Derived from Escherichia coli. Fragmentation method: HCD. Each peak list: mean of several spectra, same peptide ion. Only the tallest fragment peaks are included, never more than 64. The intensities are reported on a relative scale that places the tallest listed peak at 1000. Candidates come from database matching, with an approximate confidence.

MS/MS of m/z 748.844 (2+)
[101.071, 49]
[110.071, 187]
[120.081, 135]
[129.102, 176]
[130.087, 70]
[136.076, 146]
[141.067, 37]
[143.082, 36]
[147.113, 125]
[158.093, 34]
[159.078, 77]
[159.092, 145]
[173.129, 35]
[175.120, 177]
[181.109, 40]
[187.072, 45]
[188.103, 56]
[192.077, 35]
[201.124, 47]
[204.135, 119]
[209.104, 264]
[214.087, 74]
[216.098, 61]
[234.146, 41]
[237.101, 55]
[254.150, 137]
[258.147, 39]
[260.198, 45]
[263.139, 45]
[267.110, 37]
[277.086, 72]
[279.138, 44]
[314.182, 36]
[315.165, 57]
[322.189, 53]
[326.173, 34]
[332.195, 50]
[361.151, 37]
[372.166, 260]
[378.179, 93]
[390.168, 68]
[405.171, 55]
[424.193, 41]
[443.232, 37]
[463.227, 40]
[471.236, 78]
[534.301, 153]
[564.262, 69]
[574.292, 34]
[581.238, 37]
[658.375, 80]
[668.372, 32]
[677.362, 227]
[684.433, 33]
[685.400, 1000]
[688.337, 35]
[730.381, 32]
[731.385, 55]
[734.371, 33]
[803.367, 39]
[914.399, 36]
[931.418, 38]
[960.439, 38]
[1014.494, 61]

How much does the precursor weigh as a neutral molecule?
Applying (m/z − 1.00728) × 2 yields 1495.673 Da.

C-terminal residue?
Lysine, i.e. K.

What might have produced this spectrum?
ASLFM[Oxidation]QDNNQQGK (99%)

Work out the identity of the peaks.
Imm-Q 101.071, Imm-F 120.081, y1-18 129.102, y1-17 130.087, b2-18 141.067, y1 147.113, b2 159.078, y2 204.135, b3-18 254.150, y3-18 314.182, y3-17 315.165, y3 332.195, y4-17 443.232, y5 574.292, y6 688.337, y7 803.367, y8-17 914.399, y8 931.418

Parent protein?
Flagellar secretion chaperone FliS (fliS, P26608), residues 42 to 54.

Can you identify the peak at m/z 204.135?
The signal at m/z 204.135 is annotated y2: the last 2 residues (GK), charge 1+.